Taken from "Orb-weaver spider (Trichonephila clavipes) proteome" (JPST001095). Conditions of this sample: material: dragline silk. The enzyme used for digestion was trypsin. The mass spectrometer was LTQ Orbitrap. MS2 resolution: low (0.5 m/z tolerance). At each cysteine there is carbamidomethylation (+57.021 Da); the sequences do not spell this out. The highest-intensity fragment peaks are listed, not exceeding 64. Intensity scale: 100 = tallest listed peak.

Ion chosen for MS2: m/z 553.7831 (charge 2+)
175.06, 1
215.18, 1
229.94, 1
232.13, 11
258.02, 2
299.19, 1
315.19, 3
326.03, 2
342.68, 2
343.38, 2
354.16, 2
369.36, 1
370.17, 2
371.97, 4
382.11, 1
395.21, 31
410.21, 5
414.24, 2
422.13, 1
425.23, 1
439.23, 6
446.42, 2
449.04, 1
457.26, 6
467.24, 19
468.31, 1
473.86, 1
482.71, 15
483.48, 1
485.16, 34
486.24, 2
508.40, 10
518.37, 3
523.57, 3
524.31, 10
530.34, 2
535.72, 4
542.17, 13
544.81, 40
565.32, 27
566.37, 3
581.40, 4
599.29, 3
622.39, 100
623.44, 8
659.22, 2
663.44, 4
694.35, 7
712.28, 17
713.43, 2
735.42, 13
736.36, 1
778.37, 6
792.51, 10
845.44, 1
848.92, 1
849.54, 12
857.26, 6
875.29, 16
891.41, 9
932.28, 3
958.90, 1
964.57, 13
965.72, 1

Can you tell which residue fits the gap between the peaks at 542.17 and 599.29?
Peak-to-peak difference 57.12; matches glycine (G), residue mass 57.02.

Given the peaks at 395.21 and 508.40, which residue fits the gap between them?
Observed 113.19, residue mass 113.08, matched to leucine or isoleucine (L/I).

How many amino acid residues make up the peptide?
Peptide length = 12 residues.

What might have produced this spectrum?
AADGGLGGLYGR - confident, 99%

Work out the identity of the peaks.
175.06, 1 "none"
215.18, 1 "none"
229.94, 1 "none"
232.13, 11 "y2"
258.02, 2 "b3"
299.19, 1 "none"
315.19, 3 "b4"
326.03, 2 "none"
342.68, 2 "none"
343.38, 2 "none"
354.16, 2 "b5-H2O"
369.36, 1 "none"
370.17, 2 "none"
371.97, 4 "b5"
382.11, 1 "none"
395.21, 31 "y3"
410.21, 5 "none"
414.24, 2 "none"
422.13, 1 "none"
425.23, 1 "none"
439.23, 6 "none"
446.42, 2 "none"
449.04, 1 "none"
457.26, 6 "a6"
467.24, 19 "b6-H2O"
468.31, 1 "b6-H2O isotope"
473.86, 1 "none"
482.71, 15 "y10++"
483.48, 1 "none"
485.16, 34 "b6"
486.24, 2 "b6 isotope"
508.40, 10 "y4"
518.37, 3 "y11++"
523.57, 3 "none"
524.31, 10 "b7-H2O"
530.34, 2 "none"
535.72, 4 "none"
542.17, 13 "b7"
544.81, 40 "p-H2O++"
565.32, 27 "y5"
566.37, 3 "y5 isotope"
581.40, 4 "b8-H2O"
599.29, 3 "b8"
622.39, 100 "y6"
623.44, 8 "y6 isotope"
659.22, 2 "none"
663.44, 4 "none"
694.35, 7 "b9-H2O"
712.28, 17 "b9"
713.43, 2 "b9 isotope"
735.42, 13 "y7"
736.36, 1 "y7 isotope"
778.37, 6 "none"
792.51, 10 "y8"
845.44, 1 "none"
848.92, 1 "none"
849.54, 12 "y9"
857.26, 6 "none"
875.29, 16 "b10"
891.41, 9 "none"
932.28, 3 "b11"
958.90, 1 "none"
964.57, 13 "y10"
965.72, 1 "y10 isotope"